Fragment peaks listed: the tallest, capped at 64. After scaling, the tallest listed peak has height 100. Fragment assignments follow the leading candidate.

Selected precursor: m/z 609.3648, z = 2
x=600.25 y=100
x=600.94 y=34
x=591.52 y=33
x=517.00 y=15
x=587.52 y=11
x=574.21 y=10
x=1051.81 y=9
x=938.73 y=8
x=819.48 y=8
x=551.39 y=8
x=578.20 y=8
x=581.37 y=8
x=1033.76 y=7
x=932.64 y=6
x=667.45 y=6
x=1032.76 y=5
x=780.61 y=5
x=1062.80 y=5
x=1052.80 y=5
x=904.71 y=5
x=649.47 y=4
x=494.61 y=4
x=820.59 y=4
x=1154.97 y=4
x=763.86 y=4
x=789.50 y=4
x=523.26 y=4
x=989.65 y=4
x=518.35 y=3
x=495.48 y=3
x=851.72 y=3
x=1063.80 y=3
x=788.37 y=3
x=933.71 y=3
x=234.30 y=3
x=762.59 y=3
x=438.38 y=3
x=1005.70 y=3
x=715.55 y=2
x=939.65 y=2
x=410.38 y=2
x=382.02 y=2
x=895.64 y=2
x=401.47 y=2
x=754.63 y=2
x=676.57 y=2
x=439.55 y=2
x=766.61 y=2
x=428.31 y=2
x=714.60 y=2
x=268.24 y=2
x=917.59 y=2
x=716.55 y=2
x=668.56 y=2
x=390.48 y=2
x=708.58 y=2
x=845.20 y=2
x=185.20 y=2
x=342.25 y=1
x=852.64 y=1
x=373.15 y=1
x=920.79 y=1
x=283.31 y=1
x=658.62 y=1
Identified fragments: 185.20 (y1 +R[Label:13C(6)15N(4)]) | 667.45 (y7) | 780.61 (y8 +L) | 851.72 (y9 +A) | 938.73 (y10 +S) | 1051.81 (y11 +L) | 551.39 (b5) | 819.48 (b9) | 932.64 (b10 +L) | 649.47 (y7-H2O) | 591.52 (b6-NH3) | 410.38 (a4) | 904.71 (a10) | 1005.70 (a11) | 600.25 (precursor-H2O 2+) | 668.56 (y7 M+1) | 820.59 (b9 M+1) | 852.64 (y9 M+1) | 933.71 (b10 M+1) | 939.65 (y10 M+1) | 1052.80 (y11 M+1)
Proposed sequence: R[Label:13C(6)15N(4)]LSALGPGGLTR[Label:13C(6)15N(4)]
Confidence: very strong
Also possible: none
Mods: a heavy SILAC label on R1 and a heavy SILAC label on R12; Chemical formula: C39[13C]12H92N10[15N]8O15; Calculated monoisotopic mass: 1216.7155 Da; Mass error: -0.4 ppm; Matched intensity: 55%; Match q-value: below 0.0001; Species: Staphylococcus aureus; Measured neutral mass: 1216.715 Da

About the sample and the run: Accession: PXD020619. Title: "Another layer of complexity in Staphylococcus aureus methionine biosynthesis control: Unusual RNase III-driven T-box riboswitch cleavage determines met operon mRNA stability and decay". The sample derives from Staphylococcus aureus subsp. aureus str. Newman. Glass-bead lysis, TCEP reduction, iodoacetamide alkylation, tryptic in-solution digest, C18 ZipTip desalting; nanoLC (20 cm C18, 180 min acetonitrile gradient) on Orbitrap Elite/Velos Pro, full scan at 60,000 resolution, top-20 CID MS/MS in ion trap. Sample conditions: strain: Newman; material: cells; medium: chemically defined medium without methionine; treatment: methionine addition after methionine deprivation; dose: 10 mM methionine. Digestion: trypsin. Fragment tolerance: 0.5 m/z.